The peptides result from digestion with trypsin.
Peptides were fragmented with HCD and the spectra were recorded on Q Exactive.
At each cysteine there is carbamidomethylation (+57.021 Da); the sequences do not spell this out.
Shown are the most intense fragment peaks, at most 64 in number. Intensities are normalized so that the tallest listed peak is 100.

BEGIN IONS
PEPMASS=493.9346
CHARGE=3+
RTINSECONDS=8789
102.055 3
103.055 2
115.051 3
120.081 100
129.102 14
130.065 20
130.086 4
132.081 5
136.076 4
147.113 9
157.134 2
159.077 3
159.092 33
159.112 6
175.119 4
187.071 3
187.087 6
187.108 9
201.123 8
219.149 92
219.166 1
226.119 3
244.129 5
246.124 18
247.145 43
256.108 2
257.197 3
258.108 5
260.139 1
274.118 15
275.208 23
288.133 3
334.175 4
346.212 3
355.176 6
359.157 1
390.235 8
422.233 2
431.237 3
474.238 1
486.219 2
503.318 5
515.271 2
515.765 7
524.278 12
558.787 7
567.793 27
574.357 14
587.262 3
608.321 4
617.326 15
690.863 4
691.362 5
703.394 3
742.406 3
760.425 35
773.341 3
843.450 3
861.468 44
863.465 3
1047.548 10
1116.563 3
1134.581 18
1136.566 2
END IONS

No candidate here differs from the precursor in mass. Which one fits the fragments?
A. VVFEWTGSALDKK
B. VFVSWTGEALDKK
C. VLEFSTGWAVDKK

The peptide is VFVSWTGEALDKK (B). Matched b and y ion counts: 9 for A, 17 for B and 4 for C.

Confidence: 99%
Marked peaks: y1 at 147.113, y2 at 275.208, y3 at 390.235, y4 at 503.318, y5 at 574.357, y6 at 703.394, y7 at 760.425, y8 at 861.468, y8^2 at 431.237, y9 at 1047.548, y9^2 at 524.278, y10 at 1134.581, y10^2 at 567.793, y11^2 at 617.326, y12^2 at 690.863, b2 at 247.145, b3 at 346.212, y1-H2O at 129.102, y1-NH3 at 130.086, y2-H2O at 257.197, y3-NH3^2 at 187.108, y7-H2O at 742.406, y8-H2O^2 at 422.233, y9-H2O^2 at 515.271, y9-NH3^2 at 515.765, y10-H2O at 1116.563, y10-H2O^2 at 558.787, y11-H2O^2 at 608.321, a2 at 219.149, TG internal at 159.077, GE internal at 187.071, DK internal at 244.129, SW-CO internal at 246.124, SW-H2O internal at 256.108, GEA internal at 258.108, WT-CO internal at 260.139, SW internal at 274.118, WT internal at 288.133, FVS internal at 334.175, TGEA internal at 359.157, VSWT internal at 474.238, imm. E at 102.055, imm. F at 120.081, imm. W at 159.092, y12^2 iso1 at 691.362